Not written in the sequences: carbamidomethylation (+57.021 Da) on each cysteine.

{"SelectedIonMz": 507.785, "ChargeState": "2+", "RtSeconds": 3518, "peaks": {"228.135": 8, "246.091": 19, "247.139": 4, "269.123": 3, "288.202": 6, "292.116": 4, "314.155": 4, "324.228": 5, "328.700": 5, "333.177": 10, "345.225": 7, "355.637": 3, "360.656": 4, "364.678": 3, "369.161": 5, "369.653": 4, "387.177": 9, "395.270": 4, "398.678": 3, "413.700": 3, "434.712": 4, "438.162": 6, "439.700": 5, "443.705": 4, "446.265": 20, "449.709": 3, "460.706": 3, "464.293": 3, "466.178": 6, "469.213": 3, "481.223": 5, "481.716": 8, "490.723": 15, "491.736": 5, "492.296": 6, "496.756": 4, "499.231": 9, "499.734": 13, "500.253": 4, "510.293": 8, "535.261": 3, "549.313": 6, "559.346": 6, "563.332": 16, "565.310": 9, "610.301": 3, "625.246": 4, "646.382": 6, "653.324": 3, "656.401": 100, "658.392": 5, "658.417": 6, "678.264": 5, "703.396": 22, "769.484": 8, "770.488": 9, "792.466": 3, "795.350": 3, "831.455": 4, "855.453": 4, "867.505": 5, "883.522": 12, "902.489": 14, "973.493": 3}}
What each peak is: 246.091 = b2, 324.228 = int IPL, 328.700 = y6^2+, 333.177 = y3, 446.265 = y4, 510.293 = int PLLAD, 559.346 = y5, 656.401 = y6, 769.484 = y7, 883.522 = y8
Top candidate: MNIPLLADK
Estimated probability: 99%
Calculated mass: 1013.5580 Da
Matched intensity: 38%
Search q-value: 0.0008

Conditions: Sample from Adineta vaga. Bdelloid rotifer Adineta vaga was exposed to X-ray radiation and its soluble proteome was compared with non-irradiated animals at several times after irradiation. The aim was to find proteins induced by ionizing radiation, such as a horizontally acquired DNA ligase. Recorded for this sample: material: whole animal soluble protein extract. Protein digestion was performed with trypsin. The instrument was timsTOF Pro.